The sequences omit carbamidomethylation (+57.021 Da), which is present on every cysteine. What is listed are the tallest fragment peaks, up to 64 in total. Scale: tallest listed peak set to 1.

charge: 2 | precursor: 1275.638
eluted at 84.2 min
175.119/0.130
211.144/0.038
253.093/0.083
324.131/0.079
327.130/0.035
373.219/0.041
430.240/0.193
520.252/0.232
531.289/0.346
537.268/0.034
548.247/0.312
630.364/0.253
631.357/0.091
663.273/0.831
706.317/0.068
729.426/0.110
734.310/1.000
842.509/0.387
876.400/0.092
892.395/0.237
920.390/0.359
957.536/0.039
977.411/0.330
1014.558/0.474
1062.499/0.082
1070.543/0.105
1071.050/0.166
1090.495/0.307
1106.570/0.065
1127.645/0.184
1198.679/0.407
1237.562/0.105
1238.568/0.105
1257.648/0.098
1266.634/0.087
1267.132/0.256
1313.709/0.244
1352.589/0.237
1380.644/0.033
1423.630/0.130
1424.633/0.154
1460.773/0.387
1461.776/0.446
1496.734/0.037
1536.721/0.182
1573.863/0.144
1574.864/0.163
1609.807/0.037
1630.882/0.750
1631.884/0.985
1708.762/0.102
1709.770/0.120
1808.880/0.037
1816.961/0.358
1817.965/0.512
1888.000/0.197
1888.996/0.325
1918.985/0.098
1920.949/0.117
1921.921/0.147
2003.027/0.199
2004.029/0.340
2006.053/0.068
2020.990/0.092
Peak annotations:
mz,ion
175.119,y(1)
253.093,internal HD
324.131,internal DAH
373.219,y(3)
430.240,y(4)
520.252,a(5)
531.289,y(5)
548.247,b(5)
663.273,b(6)
706.317,a(7)
729.426,y(7)
734.310,b(7)
842.509,y(8)
892.395,a(8)
920.390,b(8)
957.536,y(9)
977.411,b(9)
1014.558,y(10)
1062.499,a(10)
1070.543,y(20)++
1071.050,y(20)++ isotope
1090.495,b(10)
1127.645,y(11)
1198.679,y(12)
1237.562,b(11)
1238.568,b(11) isotope
1266.634,precursor-H2O++
1267.132,precursor-NH3++
1313.709,y(13)
1352.589,b(12)
1423.630,b(13)
1424.633,b(13) isotope
1460.773,y(14)
1461.776,y(14) isotope
1536.721,b(14)
1573.863,y(15)
1574.864,y(15) isotope
1630.882,y(16)
1631.884,y(16) isotope
1708.762,b(16)
1709.770,b(16) isotope
1816.961,y(17)
1817.965,y(17) isotope
1888.000,y(18)
1888.996,y(18) isotope
2003.027,y(19)
2004.029,y(19) isotope
Peptide call: [Gln->pyro-Glu]-QLDAHDAWGLFDAIGDLVVTGPTR
ID confidence: secure
Chemical formula: C115H172N30O36; Protein's organism: Cupriavidus necator; Residues whose order the peaks leave open: Q1-A4, P22-T23

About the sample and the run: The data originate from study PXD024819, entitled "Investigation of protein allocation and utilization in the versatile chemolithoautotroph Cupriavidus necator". organism=Cupriavidus necator H16. Protease: trypsin. Recorded with HCD fragmentation (instrument: Q Exactive HF).